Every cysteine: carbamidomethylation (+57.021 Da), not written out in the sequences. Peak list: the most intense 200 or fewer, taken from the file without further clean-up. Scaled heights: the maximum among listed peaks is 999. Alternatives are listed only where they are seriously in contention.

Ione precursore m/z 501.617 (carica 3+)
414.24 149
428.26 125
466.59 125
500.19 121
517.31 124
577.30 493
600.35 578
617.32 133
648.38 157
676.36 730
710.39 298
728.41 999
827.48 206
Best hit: DGKLYVVQTRPQV (confidence 0.90)
Modifications: none | Formula: C67H111N19O20 | Matched intensity: 78% | Backbone bonds with an ion: 5 of 12 | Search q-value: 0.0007 | Precursor neutral mass: 1501.829 Da | Order not shown by the fragments: D1-L4, T9-V13
Assignments:
  414.24 b4
  577.30 b5
  600.35 y5
  648.38 a6
  676.36 b6
  728.41 y6
  827.48 y7

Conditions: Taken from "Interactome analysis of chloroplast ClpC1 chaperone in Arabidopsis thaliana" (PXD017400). Species sampled: Arabidopsis thaliana. Recorded for this sample: material: rosette leaf, StrepTactin affinity eluate. The digesting enzyme was trypsin. Spectra from Q Exactive.